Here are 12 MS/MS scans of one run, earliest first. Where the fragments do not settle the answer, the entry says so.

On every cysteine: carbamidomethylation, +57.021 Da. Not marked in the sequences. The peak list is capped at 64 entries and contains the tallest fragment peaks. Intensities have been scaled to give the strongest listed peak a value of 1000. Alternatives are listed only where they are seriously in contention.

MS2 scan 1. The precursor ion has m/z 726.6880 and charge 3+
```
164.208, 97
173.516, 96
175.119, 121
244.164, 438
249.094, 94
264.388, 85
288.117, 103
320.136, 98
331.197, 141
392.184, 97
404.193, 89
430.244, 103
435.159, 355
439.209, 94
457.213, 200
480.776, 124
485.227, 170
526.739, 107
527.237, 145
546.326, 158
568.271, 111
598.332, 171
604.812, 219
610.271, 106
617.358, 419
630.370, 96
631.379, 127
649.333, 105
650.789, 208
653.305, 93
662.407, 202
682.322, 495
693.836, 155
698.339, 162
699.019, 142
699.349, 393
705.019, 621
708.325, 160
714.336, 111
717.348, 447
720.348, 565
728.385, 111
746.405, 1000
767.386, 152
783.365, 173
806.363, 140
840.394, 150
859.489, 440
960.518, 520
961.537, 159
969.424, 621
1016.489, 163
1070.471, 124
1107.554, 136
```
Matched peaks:
- y2, 244.164
- y3, 331.197
- y5, 546.326
- y6, 617.358
- y7, 746.405
- y8, 859.489
- y8^2+, 430.244
- y9, 960.518
- y9^2+, 480.776
- y10, 1107.554
- y11^2+, 604.812
- b4, 457.213
- b6, 682.322
- b7, 783.365
- b7^2+, 392.184
- b8, 840.394
- b9, 969.424
- b9^2+, 485.227
- b10, 1070.471
- y7-18, 728.385
- b4-18, 439.209
- b10-18^2+, 526.739
- b10-17^2+, 527.237
- b12-18^2+, 650.789
- parent-64^3+, 705.019
- parent-18^3+, 720.348
- internal TGE, 288.117
Putative peptide: EGRNPQTGETM(+15.99)TIEASKSPK with an M+1 precursor
P(correct): 99%
PTMs: oxidation on M11
Matched intensity: 65%
Precursor neutral mass: 2177.042 Da (M+1 peak)

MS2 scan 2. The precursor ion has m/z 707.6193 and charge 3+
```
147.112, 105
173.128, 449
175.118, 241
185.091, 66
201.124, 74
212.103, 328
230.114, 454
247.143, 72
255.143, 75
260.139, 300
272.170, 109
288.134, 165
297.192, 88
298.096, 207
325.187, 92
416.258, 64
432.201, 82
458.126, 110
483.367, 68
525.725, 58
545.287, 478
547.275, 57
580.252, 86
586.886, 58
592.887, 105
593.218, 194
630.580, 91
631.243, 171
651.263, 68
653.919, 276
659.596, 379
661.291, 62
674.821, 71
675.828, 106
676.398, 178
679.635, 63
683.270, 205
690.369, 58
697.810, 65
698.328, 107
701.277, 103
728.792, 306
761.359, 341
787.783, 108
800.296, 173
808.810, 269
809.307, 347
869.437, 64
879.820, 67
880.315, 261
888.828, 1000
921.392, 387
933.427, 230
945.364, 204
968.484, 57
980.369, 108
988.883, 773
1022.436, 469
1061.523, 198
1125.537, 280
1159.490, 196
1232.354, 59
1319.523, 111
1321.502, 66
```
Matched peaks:
- y1, 175.118
- y2, 272.170
- y3, 432.201
- y4, 545.287
- y6, 761.359
- y7, 921.392
- y8, 1022.436
- y9, 1159.490
- y9^2+, 580.252
- y10, 1319.523
- y11^2+, 728.792
- y12^2+, 808.810
- y13^2+, 888.828
- y14^2+, 945.364
- y14^3+, 630.580
- y15^2+, 988.883
- y15^3+, 659.596
- y16^3+, 683.270
- b3, 230.114
- b13^2+, 787.783
- y2-17, 255.143
- y10-18^2+, 651.263
- y12-17^2+, 800.296
- y13-18^2+, 879.820
- y13-17^2+, 880.315
- y15-17^2+, 980.369
- b3-18, 212.103
- b4-18, 325.187
- parent-17^3+, 701.277
- internal SI-28, 173.128
- internal SI, 201.124
- internal CH, 298.096
- internal CCH, 458.126
- y12^2+ 13C, 809.307
Putative peptide: AASICCHCHTCTDLCPR with an M+2 precursor
P(correct): 99%
PTMs: only the fixed ones
Matched intensity: 71%
Precursor neutral mass: 2119.836 Da (M+2 peak)

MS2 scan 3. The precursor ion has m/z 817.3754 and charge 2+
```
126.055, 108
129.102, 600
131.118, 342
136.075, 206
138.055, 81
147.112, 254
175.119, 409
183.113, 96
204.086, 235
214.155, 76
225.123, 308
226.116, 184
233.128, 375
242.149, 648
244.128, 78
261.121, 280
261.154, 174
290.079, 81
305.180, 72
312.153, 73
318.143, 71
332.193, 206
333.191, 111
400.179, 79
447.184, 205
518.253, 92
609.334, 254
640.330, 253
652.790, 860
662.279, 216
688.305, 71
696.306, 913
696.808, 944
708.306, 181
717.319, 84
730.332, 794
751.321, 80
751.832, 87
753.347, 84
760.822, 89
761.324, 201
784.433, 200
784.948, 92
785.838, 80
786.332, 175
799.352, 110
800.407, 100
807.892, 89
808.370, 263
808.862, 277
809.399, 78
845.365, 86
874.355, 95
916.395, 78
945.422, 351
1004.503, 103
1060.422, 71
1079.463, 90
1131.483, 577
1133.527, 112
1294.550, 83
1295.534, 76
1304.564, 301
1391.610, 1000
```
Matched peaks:
- y1, 147.112
- y2, 261.154
- y3, 332.193
- y5, 518.253
- y7, 730.332
- y9, 945.422
- y11, 1131.483
- y12, 1294.550
- y13, 1391.610
- y13^2+, 696.306
- b2, 242.149
- y1-18, 129.102
- y2-17, 244.128
- y14-18^2+, 751.321
- y14-17^2+, 751.832
- b2-17, 225.123
- a2, 214.155
- parent-17^2+, 808.370
- internal QP, 226.116
- internal PY-28, 233.128
- internal PY, 261.121
- internal PYG, 318.143
- internal PYGE, 447.184
- internal PYGESQ, 662.279
- imm(Y), 136.075
- y13^2+ 13C, 696.808
Putative peptide: IQPYGESQPDADANK with an M+1 precursor
P(correct): 99%
PTMs: none
Matched intensity: 60%
Precursor neutral mass: 1632.736 Da (M+1 peak)

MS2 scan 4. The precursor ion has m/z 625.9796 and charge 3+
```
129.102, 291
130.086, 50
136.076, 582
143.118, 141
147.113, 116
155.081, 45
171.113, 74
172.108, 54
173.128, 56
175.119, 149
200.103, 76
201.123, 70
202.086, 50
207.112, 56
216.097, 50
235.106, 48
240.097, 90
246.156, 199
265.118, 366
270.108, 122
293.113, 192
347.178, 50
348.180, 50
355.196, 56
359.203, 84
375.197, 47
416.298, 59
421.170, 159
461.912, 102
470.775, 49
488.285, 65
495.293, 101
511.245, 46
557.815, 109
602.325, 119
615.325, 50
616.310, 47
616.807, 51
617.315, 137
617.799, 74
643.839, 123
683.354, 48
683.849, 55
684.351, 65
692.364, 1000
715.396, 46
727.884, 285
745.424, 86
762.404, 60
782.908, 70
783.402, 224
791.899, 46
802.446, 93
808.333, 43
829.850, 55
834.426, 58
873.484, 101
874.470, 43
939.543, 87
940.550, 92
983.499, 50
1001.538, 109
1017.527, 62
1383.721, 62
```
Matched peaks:
- y1, 175.119
- y2, 246.156
- y3, 375.197
- y4, 488.285
- y5, 617.315
- y6, 745.424
- y11^2+, 643.839
- y12, 1383.721
- y12^2+, 692.364
- y13^2+, 727.884
- b2, 293.113
- b3, 421.170
- y12-18^2+, 683.354
- y12-17^2+, 683.849
- y14-18^2+, 782.908
- y14-17^2+, 783.402
- a2, 265.118
- internal QA-28, 172.108
- internal QA, 200.103
- imm(Y), 136.076
- y12-17^2+ 13C, 684.351
Putative peptide: YEQAPNDIQAKEIEAR with an M+1 precursor
P(correct): 99%
PTMs: none
Matched intensity: 55%
Precursor neutral mass: 1874.917 Da (M+1 peak)

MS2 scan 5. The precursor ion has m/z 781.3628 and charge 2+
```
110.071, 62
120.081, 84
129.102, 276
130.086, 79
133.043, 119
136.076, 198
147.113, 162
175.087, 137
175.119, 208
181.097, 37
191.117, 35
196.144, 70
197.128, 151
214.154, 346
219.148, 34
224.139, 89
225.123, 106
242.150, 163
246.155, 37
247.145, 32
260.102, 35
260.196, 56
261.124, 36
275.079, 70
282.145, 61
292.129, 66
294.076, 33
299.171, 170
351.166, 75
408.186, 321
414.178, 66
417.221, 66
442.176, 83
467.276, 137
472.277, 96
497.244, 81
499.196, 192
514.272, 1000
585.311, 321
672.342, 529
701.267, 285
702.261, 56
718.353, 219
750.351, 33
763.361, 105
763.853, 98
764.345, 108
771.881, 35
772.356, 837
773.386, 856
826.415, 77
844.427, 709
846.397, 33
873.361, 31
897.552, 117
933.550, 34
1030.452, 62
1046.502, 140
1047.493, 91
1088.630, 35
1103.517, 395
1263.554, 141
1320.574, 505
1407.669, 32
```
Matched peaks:
- y1, 175.119
- y2, 246.155
- y4, 417.221
- y5, 514.272
- y6, 585.311
- y7, 672.342
- y8, 773.386
- y9, 844.427
- y10, 1046.502
- y11, 1103.517
- y12, 1263.554
- y13, 1320.574
- b2, 242.150
- b3, 299.171
- y5-17, 497.244
- y9-18, 826.415
- b2-18, 224.139
- b2-17, 225.123
- b3-17, 282.145
- b4-17, 442.176
- b5-17, 499.196
- b6-17, 701.267
- b8-17, 873.361
- a2, 214.154
- parent-18^2+, 772.356
- internal GW(+15.99), 260.102
- internal GCG, 275.079
- imm(C(cam)), 133.043
Putative peptide: QLGCGW(+15.99)ATSAPGNAR
P(correct): 90%
PTMs: oxidation on W6
Matched intensity: 70%
Precursor neutral mass: 1560.711 Da

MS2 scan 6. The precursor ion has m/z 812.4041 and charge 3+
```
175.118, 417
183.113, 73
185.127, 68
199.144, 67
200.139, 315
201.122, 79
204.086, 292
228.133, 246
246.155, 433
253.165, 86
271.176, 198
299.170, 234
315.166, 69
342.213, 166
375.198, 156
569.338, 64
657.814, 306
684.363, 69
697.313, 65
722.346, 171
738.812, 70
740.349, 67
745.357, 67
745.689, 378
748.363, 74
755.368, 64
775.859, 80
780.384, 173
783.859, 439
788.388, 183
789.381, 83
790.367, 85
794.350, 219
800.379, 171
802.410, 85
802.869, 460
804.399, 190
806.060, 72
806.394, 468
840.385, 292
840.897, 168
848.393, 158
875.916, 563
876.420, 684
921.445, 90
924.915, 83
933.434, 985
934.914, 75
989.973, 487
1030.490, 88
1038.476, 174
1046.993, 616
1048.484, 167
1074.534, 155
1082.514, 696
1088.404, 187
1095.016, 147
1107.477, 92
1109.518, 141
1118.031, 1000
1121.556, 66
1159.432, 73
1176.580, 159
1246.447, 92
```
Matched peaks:
- y1, 175.118
- y2, 246.155
- y3, 375.198
- y7, 848.393
- y11^2+, 657.814
- y13^2+, 783.859
- y14^2+, 840.385
- y15^2+, 875.916
- y16^2+, 933.434
- y17^2+, 989.973
- y18^2+, 1046.993
- y19^2+, 1082.514
- y20^2+, 1118.031
- y20^3+, 745.689
- y21^3+, 788.388
- b2, 200.139
- b3, 271.176
- b4, 342.213
- b6, 569.338
- b7, 684.363
- b19^2+, 1030.490
- b20^2+, 1095.016
- y16-17^2+, 924.915
- y18-17^2+, 1038.476
- y20-17^2+, 1109.518
- b2-17, 183.113
- b3-18, 253.165
- parent-18^3+, 806.060
- parent-17^3+, 806.394
- internal AI, 185.127
- internal TV, 201.122
- internal NL, 228.133
- internal ANL, 299.170
- y15^2+ 13C, 876.420
Putative peptide: AKAANLDAIHDTVHEMARDEAR with an M+1 precursor
P(correct): 99%
PTMs: none
Matched intensity: 73%
Precursor neutral mass: 2434.190 Da (M+1 peak)

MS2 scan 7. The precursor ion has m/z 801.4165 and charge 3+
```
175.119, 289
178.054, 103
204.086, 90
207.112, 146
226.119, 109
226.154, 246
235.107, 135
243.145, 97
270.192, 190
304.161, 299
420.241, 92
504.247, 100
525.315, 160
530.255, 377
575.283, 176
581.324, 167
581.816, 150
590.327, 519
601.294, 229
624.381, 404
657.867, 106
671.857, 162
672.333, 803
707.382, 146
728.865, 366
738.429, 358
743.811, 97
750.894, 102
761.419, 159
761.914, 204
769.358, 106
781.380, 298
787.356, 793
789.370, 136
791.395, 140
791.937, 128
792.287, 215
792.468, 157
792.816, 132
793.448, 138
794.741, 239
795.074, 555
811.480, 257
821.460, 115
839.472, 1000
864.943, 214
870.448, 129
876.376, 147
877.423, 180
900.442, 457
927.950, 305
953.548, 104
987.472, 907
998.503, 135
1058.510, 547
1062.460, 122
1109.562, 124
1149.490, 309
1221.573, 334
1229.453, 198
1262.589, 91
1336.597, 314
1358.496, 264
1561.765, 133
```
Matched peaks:
- y1, 175.119
- y2, 304.161
- y4, 530.255
- y5, 601.294
- y6, 672.333
- y7, 787.356
- y8, 900.442
- y9, 987.472
- y10, 1058.510
- y11, 1221.573
- y12, 1336.597
- y14, 1561.765
- y14^2+, 781.380
- b2, 270.192
- b5, 525.315
- b6, 624.381
- b7, 738.429
- b8, 839.472
- b8^2+, 420.241
- b11^2+, 590.327
- b12^2+, 671.857
- b13^2+, 707.382
- b14^2+, 750.894
- b16^2+, 864.943
- b8-18, 821.460
- b11-18^2+, 581.324
- b11-17^2+, 581.816
- a8, 811.480
- parent-18^3+, 794.741
- parent-17^3+, 795.074
- internal YA-28, 207.112
- internal PK, 226.154
- internal YA, 235.107
- internal PKDY, 504.247
- internal PKDYA, 575.283
Putative peptide: RLPSAVNTPKDYASIDAAPEER with an M+2 precursor
P(correct): 99%
PTMs: none
Matched intensity: 71%
Precursor neutral mass: 2401.228 Da (M+2 peak)

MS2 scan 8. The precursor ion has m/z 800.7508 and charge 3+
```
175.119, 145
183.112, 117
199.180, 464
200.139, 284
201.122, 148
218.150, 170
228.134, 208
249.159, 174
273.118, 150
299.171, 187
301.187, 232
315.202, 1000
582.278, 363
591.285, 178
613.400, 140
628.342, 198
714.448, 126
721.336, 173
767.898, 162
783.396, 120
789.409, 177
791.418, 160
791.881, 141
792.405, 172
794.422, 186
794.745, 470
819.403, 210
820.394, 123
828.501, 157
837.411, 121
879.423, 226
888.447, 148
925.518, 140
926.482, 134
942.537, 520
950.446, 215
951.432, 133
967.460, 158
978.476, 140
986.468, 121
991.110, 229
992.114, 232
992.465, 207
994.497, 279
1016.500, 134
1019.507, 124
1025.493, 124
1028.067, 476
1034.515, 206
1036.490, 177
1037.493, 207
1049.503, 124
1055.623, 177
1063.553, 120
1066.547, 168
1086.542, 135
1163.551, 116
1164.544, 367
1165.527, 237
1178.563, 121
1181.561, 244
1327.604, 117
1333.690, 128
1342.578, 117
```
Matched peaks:
- y2, 218.150
- y3, 315.202
- y6, 613.400
- y7, 714.448
- y8, 828.501
- y9, 942.537
- y10, 1055.623
- y12, 1333.690
- y18^2+, 994.497
- y20^2+, 1086.542
- b2, 228.134
- b3, 299.171
- b9, 967.460
- b10, 1066.547
- b11, 1181.561
- b11^2+, 591.285
- b18^2+, 986.468
- y2-17, 201.122
- y9-17, 925.518
- b8-17, 819.403
- b9-17, 950.446
- b10-17, 1049.503
- b11-18, 1163.551
- b11-17, 1164.544
- b11-18^2+, 582.278
- b12-17, 1327.604
- b19-17^2+, 1034.515
- a2, 200.139
- parent-18^3+, 794.422
- parent-17^3+, 794.745
- internal NTG, 273.118
Putative peptide: QVAIHSAEMVDYLNNTGKIPAK with an M+1 precursor
P(correct): 99%
PTMs: none
Matched intensity: 55%
Precursor neutral mass: 2399.231 Da (M+1 peak)

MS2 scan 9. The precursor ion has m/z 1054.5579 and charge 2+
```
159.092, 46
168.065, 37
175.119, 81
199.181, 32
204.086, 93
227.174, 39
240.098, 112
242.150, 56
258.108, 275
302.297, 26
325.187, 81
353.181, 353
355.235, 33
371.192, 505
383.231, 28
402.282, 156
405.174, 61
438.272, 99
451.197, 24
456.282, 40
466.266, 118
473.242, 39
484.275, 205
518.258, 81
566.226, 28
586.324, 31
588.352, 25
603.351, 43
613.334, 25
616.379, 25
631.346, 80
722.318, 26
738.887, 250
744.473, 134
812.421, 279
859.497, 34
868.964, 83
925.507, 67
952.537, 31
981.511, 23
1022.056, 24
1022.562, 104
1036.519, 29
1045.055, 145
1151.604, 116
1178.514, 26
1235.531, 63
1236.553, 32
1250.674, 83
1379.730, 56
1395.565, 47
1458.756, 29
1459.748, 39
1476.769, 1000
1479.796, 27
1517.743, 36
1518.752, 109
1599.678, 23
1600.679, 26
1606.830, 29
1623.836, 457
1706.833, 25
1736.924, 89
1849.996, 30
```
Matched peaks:
- y1, 175.119
- y3, 402.282
- y5, 616.379
- y6, 744.473
- y7, 859.497
- y8, 1022.562
- y9, 1151.604
- y10, 1250.674
- y12, 1476.769
- y12^2+, 738.887
- y13, 1623.836
- y13^2+, 812.421
- y14, 1736.924
- y14^2+, 868.964
- y15, 1849.996
- y15^2+, 925.507
- b2, 258.108
- b3, 371.192
- b4, 484.275
- b5, 631.346
- y12-18, 1458.756
- y12-17, 1459.748
- b2-18, 240.098
- b3-18, 353.181
- b4-18, 466.266
- b5-18, 613.334
- a4, 456.282
- a5, 603.351
- parent-18^2+, 1045.055
- internal LI-28, 199.181
- internal LI, 227.174
- internal QL, 242.150
- internal QLI, 355.235
- internal FPEV, 473.242
Putative peptide: EQLIFPEVEYDKVDKVR with an M+1 precursor
P(correct): 99%
PTMs: none
Matched intensity: 80%
Precursor neutral mass: 2107.101 Da (M+1 peak)

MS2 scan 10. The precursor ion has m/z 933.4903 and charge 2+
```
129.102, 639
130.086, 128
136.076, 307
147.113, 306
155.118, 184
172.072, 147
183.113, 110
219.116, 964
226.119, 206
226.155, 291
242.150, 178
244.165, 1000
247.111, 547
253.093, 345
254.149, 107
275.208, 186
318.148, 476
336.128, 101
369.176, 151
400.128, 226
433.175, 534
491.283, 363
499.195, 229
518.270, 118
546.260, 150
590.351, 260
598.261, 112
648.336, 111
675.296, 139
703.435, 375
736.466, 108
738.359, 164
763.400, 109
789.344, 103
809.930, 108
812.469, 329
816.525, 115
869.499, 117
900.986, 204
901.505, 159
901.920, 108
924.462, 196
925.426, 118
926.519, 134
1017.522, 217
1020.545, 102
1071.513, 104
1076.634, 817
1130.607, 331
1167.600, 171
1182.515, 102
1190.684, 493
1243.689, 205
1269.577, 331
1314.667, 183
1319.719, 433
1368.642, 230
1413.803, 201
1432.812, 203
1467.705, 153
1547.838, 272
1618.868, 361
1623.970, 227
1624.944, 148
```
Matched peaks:
- y1, 147.113
- y2, 275.208
- y4, 491.283
- y5, 590.351
- y6, 703.435
- y7, 816.525
- y9, 1076.634
- y10, 1190.684
- y11, 1319.719
- y12, 1432.812
- y13, 1547.838
- y14, 1618.868
- y14^2+, 809.930
- b2, 247.111
- b3, 318.148
- b4, 433.175
- b5, 546.260
- b6, 675.296
- b7, 789.344
- y1-18, 129.102
- y1-17, 130.086
- b2-64, 183.113
- b3-64, 254.149
- b4-64, 369.176
- a2, 219.116
- parent-64^2+, 900.986
- imm(Y), 136.076
Putative peptide: M(+15.99)VADLENPYILVTDKK with an M+1 precursor
P(correct): 99%
PTMs: oxidation on M1
Matched intensity: 54%
Precursor neutral mass: 1864.966 Da (M+1 peak)

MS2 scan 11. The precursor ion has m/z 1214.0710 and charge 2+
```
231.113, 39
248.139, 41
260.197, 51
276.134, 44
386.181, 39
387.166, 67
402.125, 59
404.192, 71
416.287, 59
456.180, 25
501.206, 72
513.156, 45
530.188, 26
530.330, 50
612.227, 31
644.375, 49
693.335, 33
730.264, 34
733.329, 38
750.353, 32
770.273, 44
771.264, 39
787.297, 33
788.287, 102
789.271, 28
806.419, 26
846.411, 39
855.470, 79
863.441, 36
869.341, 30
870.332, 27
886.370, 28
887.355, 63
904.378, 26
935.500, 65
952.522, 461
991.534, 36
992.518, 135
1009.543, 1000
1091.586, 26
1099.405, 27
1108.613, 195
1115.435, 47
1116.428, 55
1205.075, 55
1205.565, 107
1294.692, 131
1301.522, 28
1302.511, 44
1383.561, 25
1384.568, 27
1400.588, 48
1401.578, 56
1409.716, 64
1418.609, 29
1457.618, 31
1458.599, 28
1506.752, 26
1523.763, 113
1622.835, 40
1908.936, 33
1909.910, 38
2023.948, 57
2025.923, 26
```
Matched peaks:
- y2, 260.197
- y4, 416.287
- y5, 530.330
- y6, 644.375
- y8, 855.470
- y9, 952.522
- y10, 1009.543
- y11, 1108.613
- y12, 1294.692
- y13, 1409.716
- y14, 1523.763
- y15, 1622.835
- y18, 1908.936
- y19, 2023.948
- b2, 276.134
- b3, 404.192
- b8, 904.378
- b12, 1418.609
- y9-17, 935.500
- y10-17, 992.518
- y11-17, 1091.586
- b3-18, 386.181
- b3-17, 387.166
- b4-18, 501.206
- b7-18, 787.297
- b7-17, 788.287
- b8-18, 886.370
- b8-17, 887.355
- b10-18, 1115.435
- b10-17, 1116.428
- b11-18, 1301.522
- b11-17, 1302.511
- b12-18, 1400.588
- b12-17, 1401.578
- b13-18, 1457.618
- b13-17, 1458.599
- a2, 248.139
- parent-18^2+, 1205.075
- parent-17^2+, 1205.565
- internal N(+0.98)GND, 402.125
Putative peptide: QFQN(+0.98)GNDVNDWVGPPNNNGVIK
P(correct): 55%
Other candidates: QFQNGN(+0.98)DVNDWVGPPNNNGVIK [35%]
The peaks do not settle the modification site.
Precursor neutral mass: 2426.127 Da

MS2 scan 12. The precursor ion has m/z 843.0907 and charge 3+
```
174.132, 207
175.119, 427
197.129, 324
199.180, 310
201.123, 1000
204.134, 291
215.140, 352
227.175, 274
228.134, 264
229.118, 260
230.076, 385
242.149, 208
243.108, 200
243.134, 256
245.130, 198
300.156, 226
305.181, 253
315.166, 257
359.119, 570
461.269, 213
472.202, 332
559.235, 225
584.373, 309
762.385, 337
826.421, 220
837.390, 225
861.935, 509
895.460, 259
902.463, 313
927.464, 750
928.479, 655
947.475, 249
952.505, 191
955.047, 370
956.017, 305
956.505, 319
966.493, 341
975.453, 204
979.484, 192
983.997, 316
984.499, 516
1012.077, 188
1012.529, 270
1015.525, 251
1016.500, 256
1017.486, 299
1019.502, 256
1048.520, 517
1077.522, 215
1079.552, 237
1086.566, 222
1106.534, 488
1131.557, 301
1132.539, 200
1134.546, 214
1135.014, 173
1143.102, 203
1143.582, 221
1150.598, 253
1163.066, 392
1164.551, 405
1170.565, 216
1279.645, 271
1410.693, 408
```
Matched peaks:
- y2, 204.134
- y3, 305.181
- y5, 461.269
- y9, 966.493
- y11, 1150.598
- y12, 1279.645
- y13, 1410.693
- y14^2+, 762.385
- y15^2+, 826.421
- y16^2+, 861.935
- y17^2+, 927.464
- y18^2+, 983.997
- y19^2+, 1048.520
- y21^2+, 1163.066
- b2, 201.123
- b3, 315.166
- b5, 559.235
- y17-64^2+, 895.460
- internal NDE, 359.119
- internal INDE, 472.202
- y18^2+ 13C, 984.499
Putative peptide: SINDEIMAQIMEAITKM(+15.99)EGVTGK with an M+2 precursor
P(correct): 90%
PTMs: oxidation on M17
Matched intensity: 41%
Precursor neutral mass: 2526.250 Da (M+2 peak)

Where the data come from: The digestion used trypsin.